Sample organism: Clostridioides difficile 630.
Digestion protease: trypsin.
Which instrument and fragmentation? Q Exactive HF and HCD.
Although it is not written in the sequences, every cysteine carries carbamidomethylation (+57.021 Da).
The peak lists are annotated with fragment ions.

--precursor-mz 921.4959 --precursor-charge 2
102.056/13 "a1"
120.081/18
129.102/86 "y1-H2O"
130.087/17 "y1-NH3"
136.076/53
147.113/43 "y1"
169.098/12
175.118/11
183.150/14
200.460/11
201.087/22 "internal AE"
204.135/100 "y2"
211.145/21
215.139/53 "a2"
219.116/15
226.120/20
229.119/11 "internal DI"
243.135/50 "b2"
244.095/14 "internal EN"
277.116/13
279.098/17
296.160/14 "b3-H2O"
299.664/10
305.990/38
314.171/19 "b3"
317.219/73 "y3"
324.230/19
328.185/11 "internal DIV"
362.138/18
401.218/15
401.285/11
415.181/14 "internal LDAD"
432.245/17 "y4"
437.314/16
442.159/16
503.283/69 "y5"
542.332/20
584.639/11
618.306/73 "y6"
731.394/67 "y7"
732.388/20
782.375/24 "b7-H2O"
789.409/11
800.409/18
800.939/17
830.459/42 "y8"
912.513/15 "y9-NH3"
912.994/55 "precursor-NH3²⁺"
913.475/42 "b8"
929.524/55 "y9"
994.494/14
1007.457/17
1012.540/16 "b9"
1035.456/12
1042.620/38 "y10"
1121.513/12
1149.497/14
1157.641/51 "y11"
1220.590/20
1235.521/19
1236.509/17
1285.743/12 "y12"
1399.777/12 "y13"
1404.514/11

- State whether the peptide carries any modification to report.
  No modifications to list.

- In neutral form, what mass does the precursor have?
  The calculation (m/z − 1.00728) × 2 returns 1840.977 Da.

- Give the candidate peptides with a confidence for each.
  ELAENKDIVVLDADLGK
Posterior probability: 0.99
Alternatives: none

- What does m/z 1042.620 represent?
  Peak at m/z 1042.620, assigned y10: the last 10 residues (IVVLDADLGK), charge 1+.

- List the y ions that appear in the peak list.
  y1, y2, y3, y4, y5, y6, y7, y8, y9, y10, y11, y12 and y13.

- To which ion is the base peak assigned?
  The identity of the m/z 204.135 peak is y2: the last 2 residues (GK), charge 1+.